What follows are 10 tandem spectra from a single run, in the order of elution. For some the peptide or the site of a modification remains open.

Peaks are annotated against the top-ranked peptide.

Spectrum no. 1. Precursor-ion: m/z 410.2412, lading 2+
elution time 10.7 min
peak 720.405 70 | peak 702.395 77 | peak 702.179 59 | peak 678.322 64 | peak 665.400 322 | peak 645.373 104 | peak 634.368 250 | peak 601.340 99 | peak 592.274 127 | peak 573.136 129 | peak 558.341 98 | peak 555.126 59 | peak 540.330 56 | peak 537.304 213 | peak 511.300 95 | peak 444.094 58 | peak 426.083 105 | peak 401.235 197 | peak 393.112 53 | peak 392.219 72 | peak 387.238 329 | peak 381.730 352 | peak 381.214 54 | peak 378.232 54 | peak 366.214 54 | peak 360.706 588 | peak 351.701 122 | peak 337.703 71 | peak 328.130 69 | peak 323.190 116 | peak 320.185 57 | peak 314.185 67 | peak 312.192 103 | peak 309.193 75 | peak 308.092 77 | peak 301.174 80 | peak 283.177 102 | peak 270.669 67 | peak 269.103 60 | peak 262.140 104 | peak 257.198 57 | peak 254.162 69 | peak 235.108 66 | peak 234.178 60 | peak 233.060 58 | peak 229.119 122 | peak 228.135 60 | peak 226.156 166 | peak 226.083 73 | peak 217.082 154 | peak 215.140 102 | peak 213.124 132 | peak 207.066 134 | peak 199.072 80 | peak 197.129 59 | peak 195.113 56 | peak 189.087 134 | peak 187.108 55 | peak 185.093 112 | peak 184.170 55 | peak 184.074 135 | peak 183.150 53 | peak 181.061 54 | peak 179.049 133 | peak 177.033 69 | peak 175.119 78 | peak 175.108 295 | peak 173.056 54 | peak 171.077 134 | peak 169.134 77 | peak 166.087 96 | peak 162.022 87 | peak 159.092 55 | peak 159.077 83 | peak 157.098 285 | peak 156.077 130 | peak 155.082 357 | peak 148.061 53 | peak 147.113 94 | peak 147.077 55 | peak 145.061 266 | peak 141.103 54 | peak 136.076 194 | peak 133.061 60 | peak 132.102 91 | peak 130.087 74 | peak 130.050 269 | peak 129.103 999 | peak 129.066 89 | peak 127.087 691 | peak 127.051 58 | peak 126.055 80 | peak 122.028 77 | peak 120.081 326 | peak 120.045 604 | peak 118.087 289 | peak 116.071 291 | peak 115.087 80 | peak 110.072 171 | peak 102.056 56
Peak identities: y1+ +V 118.087, y2+ +G 175.108, y3+ +S 262.140, y5+ +KF 537.304, y6+ +K 665.400, y7++ +P 381.730, b2+ +GP 155.082, b3+ +K 283.177, b5+ +KF 558.341, b6+ +S 645.373, b6++ 323.190, b7+ +G 702.395, b7++ 351.701, y2-H2O+ 157.098, b5-H2O+ 540.330, b5-H2O++ 270.669, b6-H2O++ 314.185, a2+ 127.087, p-H2O++ 401.235, Imm-F 120.081
Proposed sequence: GPKKFSGV (confidence 90%)
Share of listed intensity explained: 30%
Taxon: Mus musculus
Residues whose order the peaks leave open: K4-F5

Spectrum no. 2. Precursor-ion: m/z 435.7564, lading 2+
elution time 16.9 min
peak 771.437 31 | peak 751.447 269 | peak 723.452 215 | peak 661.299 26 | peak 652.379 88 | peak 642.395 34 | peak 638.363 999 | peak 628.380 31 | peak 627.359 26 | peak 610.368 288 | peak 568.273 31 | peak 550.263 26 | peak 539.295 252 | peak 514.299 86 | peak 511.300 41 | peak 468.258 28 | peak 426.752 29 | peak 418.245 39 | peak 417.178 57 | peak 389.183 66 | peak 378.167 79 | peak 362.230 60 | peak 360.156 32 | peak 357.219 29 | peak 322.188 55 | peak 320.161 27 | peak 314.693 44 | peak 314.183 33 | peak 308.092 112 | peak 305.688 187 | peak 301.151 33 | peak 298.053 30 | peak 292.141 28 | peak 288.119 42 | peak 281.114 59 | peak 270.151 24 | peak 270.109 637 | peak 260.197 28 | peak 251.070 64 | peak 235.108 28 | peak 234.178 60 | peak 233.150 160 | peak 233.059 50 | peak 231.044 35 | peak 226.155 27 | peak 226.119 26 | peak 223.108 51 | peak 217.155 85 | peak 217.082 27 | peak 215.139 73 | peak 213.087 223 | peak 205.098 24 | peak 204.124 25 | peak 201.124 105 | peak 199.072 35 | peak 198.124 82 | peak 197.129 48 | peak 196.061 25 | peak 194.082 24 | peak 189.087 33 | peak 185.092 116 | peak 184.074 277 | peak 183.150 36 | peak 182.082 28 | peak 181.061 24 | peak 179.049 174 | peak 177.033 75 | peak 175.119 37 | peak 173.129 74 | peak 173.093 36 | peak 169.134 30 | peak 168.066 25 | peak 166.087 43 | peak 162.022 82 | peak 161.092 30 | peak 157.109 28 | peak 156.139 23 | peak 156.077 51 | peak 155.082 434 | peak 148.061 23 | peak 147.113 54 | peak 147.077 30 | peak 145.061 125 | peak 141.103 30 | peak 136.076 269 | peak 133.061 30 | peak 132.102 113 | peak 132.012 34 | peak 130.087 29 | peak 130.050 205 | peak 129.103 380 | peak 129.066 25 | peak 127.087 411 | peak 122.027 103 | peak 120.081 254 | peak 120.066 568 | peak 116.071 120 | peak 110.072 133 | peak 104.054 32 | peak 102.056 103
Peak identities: y1+ +T 120.066, y2+ +I 233.150, y7+ 771.437, b2+ +VP 197.129, b4+ +RD 468.258, b5+ +A 539.295, b5++ 270.151, b6+ +V 638.363, b7+ +I 751.447, y1-H2O+ 102.056, y2-H2O+ 215.139, b4-NH3++ 226.119, a2+ 169.134, a5+ 511.300, a6+ 610.368, a7+ 723.452, p-H2O++ 426.752, PRDAVI internal 652.379
Proposed sequence: VPRDAVIT (confidence 95%)
Share of listed intensity explained: 32%
Residues whose order the peaks leave open: R3-D4

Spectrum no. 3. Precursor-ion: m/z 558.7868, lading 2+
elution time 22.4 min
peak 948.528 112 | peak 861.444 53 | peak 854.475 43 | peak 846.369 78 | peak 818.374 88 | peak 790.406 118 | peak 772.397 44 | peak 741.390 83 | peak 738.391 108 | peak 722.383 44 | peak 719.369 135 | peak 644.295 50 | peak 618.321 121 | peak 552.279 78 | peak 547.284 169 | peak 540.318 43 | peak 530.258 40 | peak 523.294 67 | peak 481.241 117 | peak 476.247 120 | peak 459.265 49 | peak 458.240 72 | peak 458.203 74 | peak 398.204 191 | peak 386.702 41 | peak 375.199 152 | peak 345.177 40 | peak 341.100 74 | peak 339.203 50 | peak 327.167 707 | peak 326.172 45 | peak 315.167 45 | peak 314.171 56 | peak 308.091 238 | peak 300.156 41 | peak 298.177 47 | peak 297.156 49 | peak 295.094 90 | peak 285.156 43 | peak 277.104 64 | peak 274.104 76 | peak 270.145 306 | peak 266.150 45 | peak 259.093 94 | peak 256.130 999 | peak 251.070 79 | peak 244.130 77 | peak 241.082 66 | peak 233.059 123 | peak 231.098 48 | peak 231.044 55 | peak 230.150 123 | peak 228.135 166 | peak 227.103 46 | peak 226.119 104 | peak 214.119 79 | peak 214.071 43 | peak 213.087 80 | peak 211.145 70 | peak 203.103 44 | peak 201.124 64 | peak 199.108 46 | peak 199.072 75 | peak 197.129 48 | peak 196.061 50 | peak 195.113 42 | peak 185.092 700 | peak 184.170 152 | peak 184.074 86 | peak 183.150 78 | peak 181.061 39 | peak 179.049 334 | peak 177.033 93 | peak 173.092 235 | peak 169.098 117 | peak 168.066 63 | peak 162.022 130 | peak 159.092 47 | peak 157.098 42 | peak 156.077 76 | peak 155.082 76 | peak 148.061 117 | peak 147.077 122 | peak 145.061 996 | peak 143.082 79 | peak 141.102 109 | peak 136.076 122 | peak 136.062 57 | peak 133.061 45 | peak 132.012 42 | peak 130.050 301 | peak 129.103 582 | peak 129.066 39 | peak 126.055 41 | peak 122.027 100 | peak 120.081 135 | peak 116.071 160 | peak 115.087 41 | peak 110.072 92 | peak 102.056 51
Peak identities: y4+ 375.199, y5+ +T 476.247, y6+ +A 547.284, y7+ +A 618.321, y8+ +T 719.369, y9+ +A 790.406, y10+ +A 861.444, b2+ +[Acetyl]-AA 185.092, b3+ +A 256.130, b4+ +A 327.167, b5+ +A 398.204, y5-H2O+ 458.240, y6-NH3+ 530.258, y9-H2O+ 772.397, y9-H2O++ 386.702, b6-H2O+ 481.241, b7-H2O+ 552.279, a2+ 157.098, a3+ 228.135, AAA internal 214.119, AAT-H2O internal 226.119, AAT internal 244.130, AAAA internal 285.156, AAAT internal 315.167, TAAT internal 345.177
Proposed sequence: [Acetyl]-AAAAATAATKGNG (confidence 99%)
Share of listed intensity explained: 36%
Taxon: Mus musculus
Residues whose order the peaks leave open: A1-A2, K10-G13

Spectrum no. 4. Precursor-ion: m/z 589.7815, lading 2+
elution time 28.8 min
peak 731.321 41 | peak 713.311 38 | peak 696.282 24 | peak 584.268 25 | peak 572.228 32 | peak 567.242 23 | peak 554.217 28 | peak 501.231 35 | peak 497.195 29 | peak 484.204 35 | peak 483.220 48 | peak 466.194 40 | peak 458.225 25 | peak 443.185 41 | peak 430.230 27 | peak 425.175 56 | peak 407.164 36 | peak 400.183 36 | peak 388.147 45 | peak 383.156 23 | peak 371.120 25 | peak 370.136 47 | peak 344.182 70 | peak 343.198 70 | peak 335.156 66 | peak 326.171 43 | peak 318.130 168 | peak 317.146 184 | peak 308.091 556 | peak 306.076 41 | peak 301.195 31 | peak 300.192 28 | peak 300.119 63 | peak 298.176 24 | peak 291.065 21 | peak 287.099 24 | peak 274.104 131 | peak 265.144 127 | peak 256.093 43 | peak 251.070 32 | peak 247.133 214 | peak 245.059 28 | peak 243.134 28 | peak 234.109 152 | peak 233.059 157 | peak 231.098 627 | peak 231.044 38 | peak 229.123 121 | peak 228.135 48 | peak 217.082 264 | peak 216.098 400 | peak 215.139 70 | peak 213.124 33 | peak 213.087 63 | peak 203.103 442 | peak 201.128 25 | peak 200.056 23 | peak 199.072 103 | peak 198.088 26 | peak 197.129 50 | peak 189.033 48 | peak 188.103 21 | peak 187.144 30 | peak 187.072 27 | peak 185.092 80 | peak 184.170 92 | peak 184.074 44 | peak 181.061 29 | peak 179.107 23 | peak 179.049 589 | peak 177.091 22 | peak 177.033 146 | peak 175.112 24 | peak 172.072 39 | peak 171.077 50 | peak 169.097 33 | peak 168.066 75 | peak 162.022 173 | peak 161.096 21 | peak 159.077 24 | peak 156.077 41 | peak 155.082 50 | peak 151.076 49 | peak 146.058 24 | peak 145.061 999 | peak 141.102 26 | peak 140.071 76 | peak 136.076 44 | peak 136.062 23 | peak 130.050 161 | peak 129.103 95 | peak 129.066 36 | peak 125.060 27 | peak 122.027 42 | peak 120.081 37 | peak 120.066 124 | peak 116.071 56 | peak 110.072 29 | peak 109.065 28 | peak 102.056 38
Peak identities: y1+ +T 120.066, y2+ +N 234.109, y3+ +T 335.156, b2+ +TE 231.098, b3+ +L 344.182, b4+ +N 458.225, b7+ +GDT 731.321, y1-H2O+ 102.056, y2-H2O+ 216.098, y2-NH3+ 217.082, y3-H2O+ 317.146, y3-NH3+ 318.130, y4-H2O+ 430.230, b2-H2O+ 213.087, b3-H2O+ 326.171, b7-H2O+ 713.311, a2+ 203.103, GDT-H2O internal 256.093, GDT internal 274.104, NGD internal 287.099, NGDT internal 388.147, LNGD internal 400.183
Proposed sequence: TELNGDTITNT (confidence 99%)
Share of listed intensity explained: 34%
Taxon: Mus musculus
Residues whose order the peaks leave open: T1-E2, G5-T7

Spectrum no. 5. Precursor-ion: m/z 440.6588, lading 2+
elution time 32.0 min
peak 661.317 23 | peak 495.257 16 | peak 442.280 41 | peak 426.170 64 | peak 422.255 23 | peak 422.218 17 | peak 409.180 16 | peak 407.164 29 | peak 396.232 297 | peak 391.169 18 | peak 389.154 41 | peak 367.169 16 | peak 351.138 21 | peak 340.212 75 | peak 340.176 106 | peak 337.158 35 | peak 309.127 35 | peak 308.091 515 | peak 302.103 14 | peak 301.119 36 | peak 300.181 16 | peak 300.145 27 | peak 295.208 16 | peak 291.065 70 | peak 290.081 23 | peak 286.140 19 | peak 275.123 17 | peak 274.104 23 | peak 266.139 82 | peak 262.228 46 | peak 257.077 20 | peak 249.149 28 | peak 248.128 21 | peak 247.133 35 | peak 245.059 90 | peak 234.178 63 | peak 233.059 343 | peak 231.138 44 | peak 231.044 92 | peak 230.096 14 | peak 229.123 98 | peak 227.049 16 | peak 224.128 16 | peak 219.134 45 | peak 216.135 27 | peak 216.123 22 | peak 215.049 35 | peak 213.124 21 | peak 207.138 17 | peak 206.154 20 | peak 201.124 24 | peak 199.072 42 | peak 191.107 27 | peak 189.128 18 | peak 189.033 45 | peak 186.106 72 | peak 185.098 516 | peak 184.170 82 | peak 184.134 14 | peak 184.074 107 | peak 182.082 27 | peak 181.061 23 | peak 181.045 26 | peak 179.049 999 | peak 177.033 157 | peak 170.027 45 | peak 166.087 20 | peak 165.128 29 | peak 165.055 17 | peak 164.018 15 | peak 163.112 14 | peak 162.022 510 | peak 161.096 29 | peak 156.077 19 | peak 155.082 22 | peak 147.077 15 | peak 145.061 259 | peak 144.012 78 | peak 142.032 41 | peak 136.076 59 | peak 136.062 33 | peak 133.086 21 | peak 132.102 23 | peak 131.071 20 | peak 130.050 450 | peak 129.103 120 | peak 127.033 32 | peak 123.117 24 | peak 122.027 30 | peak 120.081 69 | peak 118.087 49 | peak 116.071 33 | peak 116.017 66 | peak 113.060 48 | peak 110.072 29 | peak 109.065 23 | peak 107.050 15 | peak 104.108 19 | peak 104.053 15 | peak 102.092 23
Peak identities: no assignments
Proposed sequence: no peptide assigned

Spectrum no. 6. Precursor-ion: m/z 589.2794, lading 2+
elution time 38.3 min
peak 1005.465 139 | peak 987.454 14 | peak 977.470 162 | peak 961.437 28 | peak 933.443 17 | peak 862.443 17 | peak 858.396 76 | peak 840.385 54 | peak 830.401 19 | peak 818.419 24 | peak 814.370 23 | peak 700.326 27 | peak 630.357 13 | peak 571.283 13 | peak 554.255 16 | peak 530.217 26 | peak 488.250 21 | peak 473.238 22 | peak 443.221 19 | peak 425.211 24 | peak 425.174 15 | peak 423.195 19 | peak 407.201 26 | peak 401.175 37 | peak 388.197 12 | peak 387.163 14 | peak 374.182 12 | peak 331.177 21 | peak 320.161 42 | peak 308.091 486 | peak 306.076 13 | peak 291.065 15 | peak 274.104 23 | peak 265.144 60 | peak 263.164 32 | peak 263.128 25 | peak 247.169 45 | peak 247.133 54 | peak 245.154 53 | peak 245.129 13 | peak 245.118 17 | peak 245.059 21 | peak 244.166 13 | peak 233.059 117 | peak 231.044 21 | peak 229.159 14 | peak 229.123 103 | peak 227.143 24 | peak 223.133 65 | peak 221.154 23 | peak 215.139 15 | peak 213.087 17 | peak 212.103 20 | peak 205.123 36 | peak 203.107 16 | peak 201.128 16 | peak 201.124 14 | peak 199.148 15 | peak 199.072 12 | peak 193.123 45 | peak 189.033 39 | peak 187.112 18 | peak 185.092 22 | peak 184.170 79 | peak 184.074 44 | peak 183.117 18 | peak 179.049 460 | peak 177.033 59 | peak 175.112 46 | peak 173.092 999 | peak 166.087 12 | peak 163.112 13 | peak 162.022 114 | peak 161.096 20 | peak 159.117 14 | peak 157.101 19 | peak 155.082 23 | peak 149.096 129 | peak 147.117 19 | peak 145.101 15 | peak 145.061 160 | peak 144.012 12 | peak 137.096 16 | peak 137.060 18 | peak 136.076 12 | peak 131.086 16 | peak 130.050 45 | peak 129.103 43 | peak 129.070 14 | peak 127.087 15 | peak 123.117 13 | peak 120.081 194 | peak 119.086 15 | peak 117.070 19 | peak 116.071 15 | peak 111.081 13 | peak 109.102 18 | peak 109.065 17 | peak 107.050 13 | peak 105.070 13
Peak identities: y2+ +PG 173.092, y3+ +F 320.161, b3+ +DDR 387.163, b5+ +IA 571.283, b6+ +E 700.326, b8+ +GT 858.396, b9+ +F 1005.465, y2-H2O+ 155.082, b5-NH3+ 554.255, b8-H2O+ 840.385, b9-H2O+ 987.454, a8+ 830.401, a9+ 977.470, Imm-F 120.081
Proposed sequence: DDRIAEGTFPG (confidence 90%)
Share of listed intensity explained: 34%
Taxon: Mus musculus
Residues whose order the peaks leave open: D1-R3, I4-A5, G7-T8, P10-G11

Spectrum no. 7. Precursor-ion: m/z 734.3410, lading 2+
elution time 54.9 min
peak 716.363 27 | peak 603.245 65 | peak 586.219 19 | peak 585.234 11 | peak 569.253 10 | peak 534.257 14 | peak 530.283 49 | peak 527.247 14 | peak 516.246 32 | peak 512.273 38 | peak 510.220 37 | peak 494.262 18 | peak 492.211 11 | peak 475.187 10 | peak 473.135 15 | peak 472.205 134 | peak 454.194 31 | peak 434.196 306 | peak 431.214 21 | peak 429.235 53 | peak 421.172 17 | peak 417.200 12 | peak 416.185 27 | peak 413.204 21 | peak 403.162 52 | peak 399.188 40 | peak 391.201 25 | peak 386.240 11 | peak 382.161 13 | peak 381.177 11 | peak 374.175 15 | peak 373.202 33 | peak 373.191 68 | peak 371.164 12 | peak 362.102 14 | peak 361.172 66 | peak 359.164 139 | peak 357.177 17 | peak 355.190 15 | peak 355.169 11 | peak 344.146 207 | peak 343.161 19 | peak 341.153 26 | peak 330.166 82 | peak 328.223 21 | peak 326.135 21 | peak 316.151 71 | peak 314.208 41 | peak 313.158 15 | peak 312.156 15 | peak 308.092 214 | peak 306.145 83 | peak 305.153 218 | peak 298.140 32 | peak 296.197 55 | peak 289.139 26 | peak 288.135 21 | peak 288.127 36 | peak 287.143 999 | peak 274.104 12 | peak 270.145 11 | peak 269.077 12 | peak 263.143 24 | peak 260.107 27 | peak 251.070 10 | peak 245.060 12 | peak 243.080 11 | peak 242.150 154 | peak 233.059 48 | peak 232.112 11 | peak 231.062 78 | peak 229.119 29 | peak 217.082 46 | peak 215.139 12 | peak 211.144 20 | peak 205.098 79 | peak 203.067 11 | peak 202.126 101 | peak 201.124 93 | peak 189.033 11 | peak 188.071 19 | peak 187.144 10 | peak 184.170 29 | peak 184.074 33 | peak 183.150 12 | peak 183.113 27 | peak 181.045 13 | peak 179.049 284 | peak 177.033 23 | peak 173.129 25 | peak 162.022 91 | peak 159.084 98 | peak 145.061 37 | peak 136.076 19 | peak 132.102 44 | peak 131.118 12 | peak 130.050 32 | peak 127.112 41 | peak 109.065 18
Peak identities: no assignments
Proposed sequence: unidentified

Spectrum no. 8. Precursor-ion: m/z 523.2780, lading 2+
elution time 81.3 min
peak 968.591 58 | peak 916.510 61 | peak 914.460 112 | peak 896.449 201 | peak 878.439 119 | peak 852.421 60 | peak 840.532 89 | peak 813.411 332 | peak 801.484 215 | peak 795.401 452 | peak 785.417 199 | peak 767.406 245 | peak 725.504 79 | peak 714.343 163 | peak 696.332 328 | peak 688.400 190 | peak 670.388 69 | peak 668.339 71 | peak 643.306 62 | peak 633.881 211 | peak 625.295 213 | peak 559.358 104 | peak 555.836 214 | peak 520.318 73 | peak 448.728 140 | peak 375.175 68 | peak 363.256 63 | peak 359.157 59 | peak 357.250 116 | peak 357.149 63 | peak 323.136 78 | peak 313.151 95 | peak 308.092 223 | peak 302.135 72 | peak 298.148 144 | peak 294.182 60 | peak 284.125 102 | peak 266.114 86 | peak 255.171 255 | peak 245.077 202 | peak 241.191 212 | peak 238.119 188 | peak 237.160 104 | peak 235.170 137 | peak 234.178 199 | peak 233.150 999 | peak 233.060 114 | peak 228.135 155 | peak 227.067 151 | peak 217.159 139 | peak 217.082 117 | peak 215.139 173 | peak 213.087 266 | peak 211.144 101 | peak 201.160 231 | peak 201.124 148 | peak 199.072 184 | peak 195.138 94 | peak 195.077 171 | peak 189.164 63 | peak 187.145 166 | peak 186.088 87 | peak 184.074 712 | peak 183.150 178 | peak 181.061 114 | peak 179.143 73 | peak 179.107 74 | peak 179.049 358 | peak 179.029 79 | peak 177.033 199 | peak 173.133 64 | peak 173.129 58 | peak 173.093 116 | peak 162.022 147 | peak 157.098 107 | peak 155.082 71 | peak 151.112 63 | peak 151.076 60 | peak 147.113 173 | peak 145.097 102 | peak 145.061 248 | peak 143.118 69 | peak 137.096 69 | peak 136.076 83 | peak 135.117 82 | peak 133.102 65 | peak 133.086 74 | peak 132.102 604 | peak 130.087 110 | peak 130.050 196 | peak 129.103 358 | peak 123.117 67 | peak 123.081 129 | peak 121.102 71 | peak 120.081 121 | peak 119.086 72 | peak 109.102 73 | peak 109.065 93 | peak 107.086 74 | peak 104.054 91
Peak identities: y1+ +L 132.102, y2+ +T 233.150, y5+ +RAV 559.358, y6+ +E 688.400, y7+ +L 801.484, y8+ +D 916.510, b2+ +ED 245.077, b5+ +LER 643.306, b6+ +A 714.343, b7+ +V 813.411, b8+ +T 914.460, y2-H2O+ 215.139, y6-H2O+ 670.388, b2-H2O+ 227.067, b5-H2O+ 625.295, b5-H2O++ 313.151, b6-H2O+ 696.332, b7-H2O+ 795.401, b8-H2O+ 896.449, b8-H2O++ 448.728, a2+ 217.082, a7+ 785.417
Proposed sequence: EDLERAVTL (confidence 90%)
Share of listed intensity explained: 34%
Taxon: Mus musculus
Residues whose order the peaks leave open: none

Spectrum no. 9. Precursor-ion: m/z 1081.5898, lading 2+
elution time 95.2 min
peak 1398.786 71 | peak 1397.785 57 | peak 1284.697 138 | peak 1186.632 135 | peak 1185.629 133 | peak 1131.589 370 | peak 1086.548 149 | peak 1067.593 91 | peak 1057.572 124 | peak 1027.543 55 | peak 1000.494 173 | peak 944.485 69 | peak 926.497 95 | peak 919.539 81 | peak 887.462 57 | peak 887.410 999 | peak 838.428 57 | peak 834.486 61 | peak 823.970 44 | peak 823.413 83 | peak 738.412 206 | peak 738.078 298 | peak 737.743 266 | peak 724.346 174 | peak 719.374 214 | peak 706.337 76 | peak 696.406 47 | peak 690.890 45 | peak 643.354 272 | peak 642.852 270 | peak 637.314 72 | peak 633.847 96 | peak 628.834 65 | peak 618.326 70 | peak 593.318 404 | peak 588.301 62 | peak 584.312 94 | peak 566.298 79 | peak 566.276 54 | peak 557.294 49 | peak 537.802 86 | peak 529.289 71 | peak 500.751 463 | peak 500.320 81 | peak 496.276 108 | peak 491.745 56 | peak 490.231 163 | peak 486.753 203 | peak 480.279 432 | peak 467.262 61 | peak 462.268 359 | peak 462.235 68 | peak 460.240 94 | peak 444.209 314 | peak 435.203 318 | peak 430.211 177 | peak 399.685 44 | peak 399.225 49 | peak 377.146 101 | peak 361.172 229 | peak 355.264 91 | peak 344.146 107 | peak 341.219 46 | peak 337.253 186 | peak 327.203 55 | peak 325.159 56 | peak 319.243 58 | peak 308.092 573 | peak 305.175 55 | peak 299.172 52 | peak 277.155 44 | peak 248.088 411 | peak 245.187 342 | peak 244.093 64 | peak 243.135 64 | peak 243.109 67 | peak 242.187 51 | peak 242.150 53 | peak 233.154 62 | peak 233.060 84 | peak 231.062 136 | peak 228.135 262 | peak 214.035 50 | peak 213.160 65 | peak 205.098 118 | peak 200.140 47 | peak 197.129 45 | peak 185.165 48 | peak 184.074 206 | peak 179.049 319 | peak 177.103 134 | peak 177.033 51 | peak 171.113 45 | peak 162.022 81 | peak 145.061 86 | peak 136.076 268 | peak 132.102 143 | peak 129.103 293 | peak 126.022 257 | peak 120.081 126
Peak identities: no assignments
Proposed sequence: none found

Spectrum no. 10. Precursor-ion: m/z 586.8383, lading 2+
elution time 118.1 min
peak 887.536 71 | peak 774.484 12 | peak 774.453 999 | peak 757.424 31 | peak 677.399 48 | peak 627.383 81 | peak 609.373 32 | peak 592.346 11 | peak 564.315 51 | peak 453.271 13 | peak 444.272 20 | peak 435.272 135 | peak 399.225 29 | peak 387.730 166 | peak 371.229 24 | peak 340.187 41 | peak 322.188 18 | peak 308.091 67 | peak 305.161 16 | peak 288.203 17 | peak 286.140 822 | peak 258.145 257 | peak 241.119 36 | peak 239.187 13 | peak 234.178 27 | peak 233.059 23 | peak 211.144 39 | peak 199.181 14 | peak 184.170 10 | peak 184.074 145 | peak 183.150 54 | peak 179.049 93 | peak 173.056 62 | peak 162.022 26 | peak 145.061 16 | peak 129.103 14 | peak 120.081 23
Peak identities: y2+ +RF 322.188, y3+ +I 435.272, y4+ +E 564.315, y5+ +L 677.399, y6+ +P 774.453, y6++ 387.730, y7+ +I 887.536, y7++ 444.272, b2+ +DG 173.056, b3+ +L 286.140, b4+ +I 399.225, y2-NH3+ 305.161, y6-NH3+ 757.424, a2+ 145.061, a3+ 258.145, a4+ 371.229, IP-CO internal 183.150, IP internal 211.144, PLE internal 340.187, IPLE internal 453.271, PLEIR internal 609.373, Imm-F 120.081
Proposed sequence: DGLIPLEIRF (confidence 99%)
Share of listed intensity explained: 83%
Residues whose order the peaks leave open: D1-G2, R9-F10

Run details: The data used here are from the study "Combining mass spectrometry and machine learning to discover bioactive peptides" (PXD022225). In terms of species, the sample is from Mus musculus. Peptidome map of seven metabolically active mouse tissues (liver, muscle, ileum, brain, pancreas, epididymal and subcutaneous fat) from four diabetes-research mouse groups: leptin receptor-deficient db/db versus db/+ on C57BL/KS, and C57BL/6J on low-fat versus high-fat diet, with 12 animals per group. The data were used to train a machine learning model that ranks candidate bioactive peptides, some of which were then tested for function. Heat-stabilized tissue extracted with 0.5% acetic acid or 6 M urea, 10 kDa MWCO filtration, C8 StageTips, no reduction/alkylation; nano-LC C18 160 min gradient on Q Exactive/QE HF, top6 HCD DDA. Recorded for this sample: material: liver; strain: C57BL/KS; genotype: Lepr db/+; health: lean control; time: age 15 weeks. A protease was not used on the sample before the peptides were measured. Fragmentation type: HCD.